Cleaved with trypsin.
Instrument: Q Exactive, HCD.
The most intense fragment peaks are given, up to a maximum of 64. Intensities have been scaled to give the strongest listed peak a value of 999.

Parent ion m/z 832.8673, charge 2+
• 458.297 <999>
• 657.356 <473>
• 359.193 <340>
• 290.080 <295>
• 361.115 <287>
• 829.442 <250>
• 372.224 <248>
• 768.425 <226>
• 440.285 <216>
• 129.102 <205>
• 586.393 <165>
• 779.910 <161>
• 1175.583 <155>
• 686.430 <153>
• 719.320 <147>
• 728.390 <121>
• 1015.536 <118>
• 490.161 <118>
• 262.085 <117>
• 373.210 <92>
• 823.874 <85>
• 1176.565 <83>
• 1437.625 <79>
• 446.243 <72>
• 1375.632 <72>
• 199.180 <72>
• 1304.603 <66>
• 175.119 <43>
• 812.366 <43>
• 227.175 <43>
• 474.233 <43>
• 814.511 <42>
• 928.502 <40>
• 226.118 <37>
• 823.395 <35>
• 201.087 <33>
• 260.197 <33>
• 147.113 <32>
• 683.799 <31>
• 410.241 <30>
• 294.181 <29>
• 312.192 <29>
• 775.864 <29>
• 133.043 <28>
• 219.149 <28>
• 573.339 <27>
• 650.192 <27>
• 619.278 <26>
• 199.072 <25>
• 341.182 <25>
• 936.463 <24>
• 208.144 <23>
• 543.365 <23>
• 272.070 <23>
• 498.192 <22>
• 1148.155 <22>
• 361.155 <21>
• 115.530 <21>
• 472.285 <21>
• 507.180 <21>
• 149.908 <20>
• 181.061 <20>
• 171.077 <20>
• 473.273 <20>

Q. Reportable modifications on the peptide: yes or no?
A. Yes. The peptide carries the following: carbamidomethylation on C1 and carbamidomethylation on C5.

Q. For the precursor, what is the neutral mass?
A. 1663.720 Da, from (m/z − 1.00728) × 2.

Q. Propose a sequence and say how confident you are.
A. C[+57.0215]EAEC[+57.0215]SVTAPSTPQK, 0.99

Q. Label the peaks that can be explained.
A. 147.113 -> y1, 372.224 -> y3, 473.273 -> y4, 657.356 -> y6, 728.390 -> y7, 829.442 -> y8, 928.502 -> y9, 1015.536 -> y10, 1175.583 -> y11, 1304.603 -> y12, 1375.632 -> y13, 290.080 -> b2, 361.115 -> b3, 490.161 -> b4, 650.192 -> b5, 129.102 -> y1-18, 272.070 -> b2-18, 133.043 -> a1, 262.085 -> a2, 823.874 -> p-18^2, 359.193 -> internal-SVTA